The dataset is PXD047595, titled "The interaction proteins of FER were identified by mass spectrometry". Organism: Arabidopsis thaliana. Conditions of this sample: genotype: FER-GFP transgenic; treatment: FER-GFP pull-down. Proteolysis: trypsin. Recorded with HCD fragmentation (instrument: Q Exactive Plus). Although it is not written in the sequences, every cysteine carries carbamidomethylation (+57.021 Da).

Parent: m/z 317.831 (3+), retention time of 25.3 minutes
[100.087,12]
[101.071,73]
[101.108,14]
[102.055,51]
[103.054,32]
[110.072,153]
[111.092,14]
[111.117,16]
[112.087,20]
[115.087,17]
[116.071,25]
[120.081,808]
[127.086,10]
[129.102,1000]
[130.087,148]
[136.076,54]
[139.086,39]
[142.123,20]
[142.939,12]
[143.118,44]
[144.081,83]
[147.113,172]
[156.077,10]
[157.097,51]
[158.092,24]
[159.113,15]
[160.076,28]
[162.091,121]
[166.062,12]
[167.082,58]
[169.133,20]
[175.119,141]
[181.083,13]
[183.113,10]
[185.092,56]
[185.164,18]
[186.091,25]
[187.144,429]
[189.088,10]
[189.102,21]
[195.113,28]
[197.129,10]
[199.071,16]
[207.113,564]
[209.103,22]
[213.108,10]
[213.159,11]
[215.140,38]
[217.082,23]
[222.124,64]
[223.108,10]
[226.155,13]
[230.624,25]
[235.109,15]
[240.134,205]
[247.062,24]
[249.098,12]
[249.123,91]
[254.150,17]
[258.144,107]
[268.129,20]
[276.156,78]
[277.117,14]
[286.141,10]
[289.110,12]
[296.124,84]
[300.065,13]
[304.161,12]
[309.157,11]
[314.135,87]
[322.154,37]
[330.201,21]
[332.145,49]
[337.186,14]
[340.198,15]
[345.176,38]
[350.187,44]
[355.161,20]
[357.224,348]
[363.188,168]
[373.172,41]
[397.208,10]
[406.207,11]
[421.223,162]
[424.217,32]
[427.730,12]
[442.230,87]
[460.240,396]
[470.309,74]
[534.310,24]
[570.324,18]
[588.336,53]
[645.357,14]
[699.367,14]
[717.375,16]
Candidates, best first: {"SFEKPSEK": "99%"}
PTMs: none
Calculated monoisotopic mass: 950.4709 Da
Cleavages seen: 6 of 7
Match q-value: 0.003
Precursor neutral mass: 950.471 Da
Labelled peaks: 147.113 y1, 276.156 y2, 363.188 y3, 460.240 y4, 230.624 y4(2+), 588.336 y5, 717.375 y6, 235.109 b2, 129.102 y1-18, 130.087 y1-17, 258.144 y2-18, 345.176 y3-18, 442.230 y4-18, 570.324 y5-18, 699.367 y6-18, 350.187 y6-18(2+), 424.217 y7-17(2+), 207.113 a2, 296.124 internal PSE-18, 314.135 internal PSE, 101.108 immonium K, 102.055 immonium E, 120.081 immonium F